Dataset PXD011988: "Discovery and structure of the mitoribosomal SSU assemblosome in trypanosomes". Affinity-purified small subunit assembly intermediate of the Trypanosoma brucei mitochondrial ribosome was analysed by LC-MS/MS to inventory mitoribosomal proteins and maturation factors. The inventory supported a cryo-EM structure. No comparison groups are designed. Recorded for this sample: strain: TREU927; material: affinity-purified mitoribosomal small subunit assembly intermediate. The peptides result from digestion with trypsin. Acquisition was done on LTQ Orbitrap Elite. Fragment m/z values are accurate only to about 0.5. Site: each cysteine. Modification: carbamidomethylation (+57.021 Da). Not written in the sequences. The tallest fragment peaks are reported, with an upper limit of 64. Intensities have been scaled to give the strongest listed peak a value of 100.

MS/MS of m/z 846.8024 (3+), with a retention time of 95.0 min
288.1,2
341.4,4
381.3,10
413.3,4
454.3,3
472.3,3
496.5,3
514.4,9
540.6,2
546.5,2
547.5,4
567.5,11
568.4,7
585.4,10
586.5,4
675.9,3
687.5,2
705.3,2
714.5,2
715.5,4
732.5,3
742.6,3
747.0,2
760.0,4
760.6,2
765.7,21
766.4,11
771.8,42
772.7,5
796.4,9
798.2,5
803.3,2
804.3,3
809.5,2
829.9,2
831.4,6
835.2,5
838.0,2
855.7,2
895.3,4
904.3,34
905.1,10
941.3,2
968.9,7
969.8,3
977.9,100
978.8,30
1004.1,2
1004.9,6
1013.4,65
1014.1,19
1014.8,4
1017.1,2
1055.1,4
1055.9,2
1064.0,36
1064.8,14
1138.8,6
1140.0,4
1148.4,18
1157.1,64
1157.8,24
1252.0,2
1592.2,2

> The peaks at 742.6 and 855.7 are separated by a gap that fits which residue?
Gap of 113.1 observed, consistent with residue mass 113.1 for leucine or isoleucine (L/I).

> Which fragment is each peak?
413.3 → b_3
472.3 → y_4-18
496.5 → b_4-18
514.4 → b_4
567.5 → b_5-18
585.4 → b_5
586.5 → b_5 M+1
714.5 → b_6-18
732.5 → b_6
742.6 → y_6
765.7 → y_20-18(3+)
771.8 → y_20(3+)
796.4 → y_14(2+)
855.7 → y_7
895.3 → y_16-18(2+)
904.3 → y_16(2+)
977.9 → y_17(2+)
1013.4 → y_18(2+)
1064.0 → y_19(2+)
1138.8 → y_10
1140.0 → y_10 M+1
1157.1 → y_20(2+)
1252.0 → y_11

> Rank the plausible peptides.
- LIWTAFDTPELIGILLHDETIK (confidence 0.99)

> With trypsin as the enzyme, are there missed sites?
No missed sites.